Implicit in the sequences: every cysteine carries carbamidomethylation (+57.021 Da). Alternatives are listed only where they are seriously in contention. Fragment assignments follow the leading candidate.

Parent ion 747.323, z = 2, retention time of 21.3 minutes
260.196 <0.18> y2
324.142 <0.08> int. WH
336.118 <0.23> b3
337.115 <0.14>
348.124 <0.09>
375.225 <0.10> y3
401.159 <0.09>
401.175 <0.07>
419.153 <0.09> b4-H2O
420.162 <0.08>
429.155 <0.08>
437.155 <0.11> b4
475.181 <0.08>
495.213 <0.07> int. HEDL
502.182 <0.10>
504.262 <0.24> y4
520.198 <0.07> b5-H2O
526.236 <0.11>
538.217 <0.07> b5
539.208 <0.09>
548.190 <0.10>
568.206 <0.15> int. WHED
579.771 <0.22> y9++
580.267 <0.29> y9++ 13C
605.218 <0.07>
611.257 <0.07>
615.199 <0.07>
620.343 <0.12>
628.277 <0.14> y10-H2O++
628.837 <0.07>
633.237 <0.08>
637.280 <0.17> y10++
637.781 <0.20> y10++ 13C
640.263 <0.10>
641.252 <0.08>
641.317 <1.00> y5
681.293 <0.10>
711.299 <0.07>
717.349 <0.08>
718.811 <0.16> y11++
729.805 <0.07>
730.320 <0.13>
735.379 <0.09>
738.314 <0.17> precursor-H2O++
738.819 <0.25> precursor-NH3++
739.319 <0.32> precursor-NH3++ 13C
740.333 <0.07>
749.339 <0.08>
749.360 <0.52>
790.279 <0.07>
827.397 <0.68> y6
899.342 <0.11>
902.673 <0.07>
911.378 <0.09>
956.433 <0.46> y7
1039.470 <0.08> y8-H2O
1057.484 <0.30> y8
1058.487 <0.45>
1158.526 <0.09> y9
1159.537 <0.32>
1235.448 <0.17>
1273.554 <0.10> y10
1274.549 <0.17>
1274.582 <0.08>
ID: GYDTTEWHEDLK (confident, 99%)
Mods: none
Bonds covered: 10 of 11
Stretches of unproven order: L11-K12

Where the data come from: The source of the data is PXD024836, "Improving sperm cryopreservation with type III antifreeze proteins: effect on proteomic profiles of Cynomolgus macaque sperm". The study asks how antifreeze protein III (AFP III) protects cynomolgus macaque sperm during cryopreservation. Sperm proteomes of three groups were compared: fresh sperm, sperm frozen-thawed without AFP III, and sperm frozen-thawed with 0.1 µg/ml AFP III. Sample details: organism: Macaca fascicularis; material: sperm. Proteolytic enzyme: trypsin. Measured on timsTOF Pro.